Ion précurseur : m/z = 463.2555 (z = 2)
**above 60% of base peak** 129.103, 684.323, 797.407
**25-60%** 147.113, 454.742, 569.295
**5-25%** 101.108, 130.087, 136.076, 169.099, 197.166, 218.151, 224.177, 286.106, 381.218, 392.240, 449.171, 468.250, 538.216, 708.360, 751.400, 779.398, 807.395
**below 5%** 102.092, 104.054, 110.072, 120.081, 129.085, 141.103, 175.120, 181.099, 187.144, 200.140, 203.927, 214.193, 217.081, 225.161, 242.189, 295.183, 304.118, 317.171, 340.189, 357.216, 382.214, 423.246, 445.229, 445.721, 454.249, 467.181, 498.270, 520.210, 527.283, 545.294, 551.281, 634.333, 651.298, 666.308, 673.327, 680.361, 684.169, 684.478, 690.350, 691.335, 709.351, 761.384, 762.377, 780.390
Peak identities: [(147.113, "y1 +K"), (218.151, "y2 +A"), (381.218, "y3 +Y"), (468.250, "y4 +S"), (569.295, "y5 +T"), (684.323, "y6 +D"), (797.407, "y7 +I"), (242.189, "b2 +KI"), (357.216, "b3 +D"), (545.294, "b5 +TS"), (708.360, "b6 +Y"), (779.398, "b7 +A"), (129.103, "y1-H2O"), (130.087, "y1-NH3"), (200.140, "y2-H2O"), (551.281, "y5-H2O"), (666.308, "y6-H2O"), (780.390, "y7-NH3"), (224.177, "b2-H2O"), (225.161, "b2-NH3"), (340.189, "b3-NH3"), (527.283, "b5-H2O"), (690.350, "b6-H2O"), (691.335, "b6-NH3"), (761.384, "b7-H2O"), (762.377, "b7-NH3"), (101.108, "a1"), (214.193, "a2"), (680.361, "a6"), (751.400, "a7"), (454.249, "precursor-H2O 2+"), (454.742, "precursor-NH3 2+"), (217.081, "DT internal"), (286.106, "DTS-H2O internal"), (304.118, "DTS internal"), (467.181, "DTSY internal"), (136.076, "immonium Y")]
Proposed peptides:
1. KIDTSYAK (very strong)
Theoretical neutral mass: 924.4916 Da; Precursor mass error: +5.2 ppm; Matched intensity: 83%; Backbone bonds with an ion: 7 of 7; Organism: Methanococcus maripaludis

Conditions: The study covers Nitratidesulfovibrio vulgaris str. Hildenborough and Methanococcus maripaludis S2. Conditions of this sample: material: whole cells; medium: CCMA medium, anaerobic, 37 °C; time: stationary phase. Digest: trypsin. The measurements used Orbitrap Exploris 480 as the mass spectrometer and HCD for fragmentation.